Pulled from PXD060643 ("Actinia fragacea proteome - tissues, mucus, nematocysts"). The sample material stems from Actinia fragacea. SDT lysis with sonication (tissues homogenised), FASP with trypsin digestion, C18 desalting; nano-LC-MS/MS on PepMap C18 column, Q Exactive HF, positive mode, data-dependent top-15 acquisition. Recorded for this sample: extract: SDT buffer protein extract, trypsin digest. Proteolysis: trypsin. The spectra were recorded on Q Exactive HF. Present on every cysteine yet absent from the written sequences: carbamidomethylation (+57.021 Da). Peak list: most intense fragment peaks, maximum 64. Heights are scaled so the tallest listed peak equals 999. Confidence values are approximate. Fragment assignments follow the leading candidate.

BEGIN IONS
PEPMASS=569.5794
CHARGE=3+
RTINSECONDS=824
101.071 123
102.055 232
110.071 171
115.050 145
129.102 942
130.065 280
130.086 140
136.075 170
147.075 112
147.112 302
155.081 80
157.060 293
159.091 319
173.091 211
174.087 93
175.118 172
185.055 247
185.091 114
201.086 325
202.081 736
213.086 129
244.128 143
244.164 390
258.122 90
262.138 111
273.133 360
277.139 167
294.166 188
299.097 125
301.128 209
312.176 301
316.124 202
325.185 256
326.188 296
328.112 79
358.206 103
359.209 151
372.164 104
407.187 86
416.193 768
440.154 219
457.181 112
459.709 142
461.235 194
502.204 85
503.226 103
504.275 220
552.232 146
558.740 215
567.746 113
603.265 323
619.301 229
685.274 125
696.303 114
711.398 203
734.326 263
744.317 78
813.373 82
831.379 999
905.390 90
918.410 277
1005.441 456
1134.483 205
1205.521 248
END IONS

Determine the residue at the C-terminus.
Lysine (K)

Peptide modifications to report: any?
Nope.

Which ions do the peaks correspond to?
147.112 = y1 +K, 262.138 = y2 +D, 504.275 = y4 +NK, 619.301 = y5 +D, 734.326 = y6 +D, 831.379 = y7 +P, 416.193 = y7++, 918.410 = y8 +S, 459.709 = y8++, 1005.441 = y9 +S, 503.226 = y9++, 1134.483 = y10 +E, 567.746 = y10++, 1205.521 = y11 +A, 603.265 = y11++, 696.303 = y12++ +W, 202.081 = b2 +SN, 316.124 = b3 +N, 502.204 = b4 +W, 129.102 = y1-H2O, 130.086 = y1-NH3, 244.128 = y2-H2O, 813.373 = y7-H2O, 407.187 = y7-H2O++, 558.740 = y10-H2O++, 744.317 = y13-H2O++, 185.055 = b2-NH3, 299.097 = b3-NH3, 174.087 = a2, 173.091 = internal AE-CO, 185.091 = internal SP, 201.086 = internal AE, 213.086 = internal PD, 258.122 = internal WA, 273.133 = internal NW-CO, 301.128 = internal NW, 328.112 = internal PDD, 372.164 = internal NWA, 685.274 = internal PDDNKD, 102.055 = immonium E, 159.091 = immonium W

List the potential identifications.
* SNNWAESSPDDNKDK (0.99)

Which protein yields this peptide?
Plasminogen activator inhibitor 1 RNA-binding protein-like isoform X1 (LOC116301688, A0A6P8IIE3, Actinia tenebrosa), residues 231 to 245.